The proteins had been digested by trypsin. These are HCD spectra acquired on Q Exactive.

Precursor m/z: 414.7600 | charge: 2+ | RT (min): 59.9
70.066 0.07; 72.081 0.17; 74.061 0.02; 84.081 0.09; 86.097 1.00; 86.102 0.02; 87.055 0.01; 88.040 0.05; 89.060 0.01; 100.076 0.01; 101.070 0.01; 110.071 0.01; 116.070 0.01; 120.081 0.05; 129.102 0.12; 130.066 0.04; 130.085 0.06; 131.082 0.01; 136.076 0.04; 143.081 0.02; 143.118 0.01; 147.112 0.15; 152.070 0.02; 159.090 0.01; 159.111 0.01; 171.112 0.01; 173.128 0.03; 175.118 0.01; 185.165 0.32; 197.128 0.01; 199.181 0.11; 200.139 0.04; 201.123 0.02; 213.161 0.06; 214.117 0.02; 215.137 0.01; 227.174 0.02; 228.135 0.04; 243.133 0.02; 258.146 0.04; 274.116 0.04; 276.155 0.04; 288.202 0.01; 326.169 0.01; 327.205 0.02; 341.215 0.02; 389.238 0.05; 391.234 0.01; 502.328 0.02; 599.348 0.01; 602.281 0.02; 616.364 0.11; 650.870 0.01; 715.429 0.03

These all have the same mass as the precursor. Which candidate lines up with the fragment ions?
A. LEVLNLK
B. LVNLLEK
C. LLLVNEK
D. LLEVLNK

B, i.e. LVNLLEK.

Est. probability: 90%
Peak assignments: 72.08 (imm. V); 84.08 (imm. K-NH3); 86.10 (imm. L/I); 87.06 (imm. N); 129.10 (y1-H2O); 130.09 (y1-NH3); 147.11 (y1); 185.17 (a2); 199.18 (internal LL-CO); 200.14 (internal NL-CO); 213.16 (b2); 214.12 (internal VN); 215.14 (internal LE-CO); 227.17 (internal LL); 228.14 (internal NL); 243.13 (internal LE); 258.15 (y2-H2O); 276.16 (y2); 327.21 (b3); 389.24 (y3); 502.33 (y4); 599.35 (y5-NH3); 616.36 (y5); 715.43 (y6)